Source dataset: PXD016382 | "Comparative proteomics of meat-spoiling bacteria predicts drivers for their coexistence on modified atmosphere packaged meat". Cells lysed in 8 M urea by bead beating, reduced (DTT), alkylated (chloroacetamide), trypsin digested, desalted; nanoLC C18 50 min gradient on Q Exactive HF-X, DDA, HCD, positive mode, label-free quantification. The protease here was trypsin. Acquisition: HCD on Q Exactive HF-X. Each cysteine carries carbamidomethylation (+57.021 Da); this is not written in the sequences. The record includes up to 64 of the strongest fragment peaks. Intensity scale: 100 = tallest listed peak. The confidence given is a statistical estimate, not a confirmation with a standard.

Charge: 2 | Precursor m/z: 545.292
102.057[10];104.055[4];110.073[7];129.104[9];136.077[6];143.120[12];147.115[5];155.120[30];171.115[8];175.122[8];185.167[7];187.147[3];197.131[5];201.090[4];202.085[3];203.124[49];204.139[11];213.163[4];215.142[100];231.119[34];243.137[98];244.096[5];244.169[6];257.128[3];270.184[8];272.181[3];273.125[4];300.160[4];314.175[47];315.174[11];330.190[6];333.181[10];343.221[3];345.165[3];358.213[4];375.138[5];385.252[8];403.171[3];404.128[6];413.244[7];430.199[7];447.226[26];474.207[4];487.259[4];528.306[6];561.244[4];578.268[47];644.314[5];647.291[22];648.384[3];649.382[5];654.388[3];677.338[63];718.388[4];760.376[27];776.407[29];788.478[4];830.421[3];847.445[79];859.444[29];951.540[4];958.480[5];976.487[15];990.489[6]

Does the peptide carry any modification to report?
The answer is no.

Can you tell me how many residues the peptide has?
Residue count: 10.

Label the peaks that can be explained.
147.115 -> y1+ +K, 204.139 -> y2+ +G, 333.181 -> y3+ +E, 447.226 -> y4+ +N, 578.268 -> y5+ +M, 677.338 -> y6+ +V, 776.407 -> y7+ +V, 847.445 -> y8+ +A, 976.487 -> y9+ +E, 243.137 -> b2+ +LE, 314.175 -> b3+ +A, 413.244 -> b4+ +V, 129.104 -> y1-H2O+, 315.174 -> y3-H2O+, 430.199 -> y4-NH3+, 561.244 -> y5-NH3+, 830.421 -> y8-NH3+, 958.480 -> y9-H2O+, 215.142 -> a2+, 385.252 -> a4+, 143.120 -> AV-CO internal, 171.115 -> AV internal, 201.090 -> EA internal, 244.096 -> NE internal, 270.184 -> AVV internal, 300.160 -> EAV internal, 345.165 -> VMN internal, 375.138 -> MNE internal, 474.207 -> VMNE internal, 102.057 -> imm. E, 104.055 -> imm. M

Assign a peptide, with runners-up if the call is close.
1. LEAVVMNEGK - 99%
Likely interfering peptide: VMVICENPK, charge 2, m/z 545.28; its peaks: 231.119 -> b2+, 244.169 -> y2+, 330.190 -> b3+, 358.213 -> y3+, 487.259 -> y4+, 647.291 -> y5+, 760.376 -> y6+, 859.444 -> y7+, 990.489 -> y8+